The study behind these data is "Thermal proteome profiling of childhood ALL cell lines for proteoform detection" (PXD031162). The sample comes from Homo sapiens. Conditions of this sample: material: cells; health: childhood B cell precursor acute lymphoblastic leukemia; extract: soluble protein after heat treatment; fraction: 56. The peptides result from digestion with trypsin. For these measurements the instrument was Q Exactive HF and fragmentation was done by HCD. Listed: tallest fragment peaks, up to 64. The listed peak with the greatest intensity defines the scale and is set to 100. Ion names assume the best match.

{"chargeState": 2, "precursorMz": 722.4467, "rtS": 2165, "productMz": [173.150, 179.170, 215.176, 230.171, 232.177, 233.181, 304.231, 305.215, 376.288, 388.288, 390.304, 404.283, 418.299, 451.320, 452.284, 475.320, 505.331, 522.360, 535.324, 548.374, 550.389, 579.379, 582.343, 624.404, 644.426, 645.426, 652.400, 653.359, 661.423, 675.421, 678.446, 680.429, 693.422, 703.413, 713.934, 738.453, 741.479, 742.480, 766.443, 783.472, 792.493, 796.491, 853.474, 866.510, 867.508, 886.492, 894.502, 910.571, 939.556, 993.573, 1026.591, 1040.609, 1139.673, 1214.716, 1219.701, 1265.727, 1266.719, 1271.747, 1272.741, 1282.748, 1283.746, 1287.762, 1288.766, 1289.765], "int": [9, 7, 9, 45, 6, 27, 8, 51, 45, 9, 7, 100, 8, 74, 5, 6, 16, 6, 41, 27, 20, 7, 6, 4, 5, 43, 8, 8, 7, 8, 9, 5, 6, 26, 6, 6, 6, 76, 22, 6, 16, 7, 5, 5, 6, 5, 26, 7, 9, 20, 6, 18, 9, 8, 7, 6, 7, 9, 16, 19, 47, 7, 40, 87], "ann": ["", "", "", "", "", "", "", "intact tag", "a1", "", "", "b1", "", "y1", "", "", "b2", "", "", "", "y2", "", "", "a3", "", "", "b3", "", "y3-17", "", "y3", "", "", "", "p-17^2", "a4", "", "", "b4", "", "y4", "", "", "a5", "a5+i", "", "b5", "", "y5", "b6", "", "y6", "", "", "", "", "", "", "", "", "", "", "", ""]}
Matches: {"[TMTpro]-VTFNQVK[TMTpro]": "99%"}
Modifications: a TMTpro tag on the N-terminus and a TMTpro tag on K7
Formula: C54[13C]14H112N12[15N]4O17
Precursor mass error: +3.2 ppm
Bond coverage: 6 of 6
Protein match: Tryptophan--tRNA ligase, cytoplasmic (WARS1, P23381)
Observed mass: 1442.879 Da